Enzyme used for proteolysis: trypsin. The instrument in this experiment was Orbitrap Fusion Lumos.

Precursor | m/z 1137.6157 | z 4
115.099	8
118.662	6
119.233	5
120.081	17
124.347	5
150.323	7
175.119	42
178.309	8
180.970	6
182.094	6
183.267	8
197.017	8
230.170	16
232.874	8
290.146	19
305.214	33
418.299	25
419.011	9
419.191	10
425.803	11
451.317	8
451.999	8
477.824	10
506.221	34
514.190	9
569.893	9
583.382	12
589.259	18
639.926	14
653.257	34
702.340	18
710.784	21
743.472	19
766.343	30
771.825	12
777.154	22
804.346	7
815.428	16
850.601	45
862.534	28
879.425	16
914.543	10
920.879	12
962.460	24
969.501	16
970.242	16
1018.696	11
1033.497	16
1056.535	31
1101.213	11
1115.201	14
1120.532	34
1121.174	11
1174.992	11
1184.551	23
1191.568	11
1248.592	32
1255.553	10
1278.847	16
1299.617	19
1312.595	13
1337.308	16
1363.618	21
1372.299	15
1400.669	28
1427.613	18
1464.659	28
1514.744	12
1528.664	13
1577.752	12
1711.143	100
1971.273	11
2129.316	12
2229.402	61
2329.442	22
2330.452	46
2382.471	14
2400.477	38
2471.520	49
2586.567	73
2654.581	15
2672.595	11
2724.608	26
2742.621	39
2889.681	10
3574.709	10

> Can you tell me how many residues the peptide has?
Its length is 34 residues.

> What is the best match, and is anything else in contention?
(+304.21)-LK(+304.21)PAFIK(+304.21)PYGTVTAANSSFLTDGASAM(+15.99)LIM(+15.99)SEDR
Est. probability: 99%

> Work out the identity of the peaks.
120.081 F immonium, 175.119 y1, 290.146 y2, 305.214 intact tag, 418.299 b1, 419.191 y3, 425.803 b2^2+, 506.221 y4, 583.382 b5^2+, 589.259 y5-CH4SO, 639.926 b6^2+, 653.257 y5, 702.340 y6-CH4SO, 743.472 b12^3+, 766.343 y6, 777.154 b13^3+, 815.428 y7-CH4SO, 850.601 b2, 862.534 b16^3+, 879.425 y7, 962.460 y8-CH4SO, 1018.696 b4, 1033.497 y9-CH4SO, 1120.532 y10-CH4SO, 1191.568 y11-CH4SO, 1248.592 y12-CH4SO, 1255.553 y11, 1278.847 b6, 1312.595 y12, 1363.618 y13-CH4SO, 1427.613 y13, 1464.659 y14-CH4SO, 1528.664 y14, 1577.752 y15-CH4SO, 1711.143 b7, 1971.273 b9, 2129.316 b11, 2329.442 b13, 2330.452 b13 13C, 2382.471 b14-H2O, 2400.477 b14, 2471.520 b15, 2654.581 b17-H2O, 2672.595 b17, 2742.621 b18-NH3, 2889.681 b19-NH3

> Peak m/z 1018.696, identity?
m/z 1018.696: b4, the first 4 residues (LKPA), charge 1+.

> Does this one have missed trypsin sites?
No missed sites.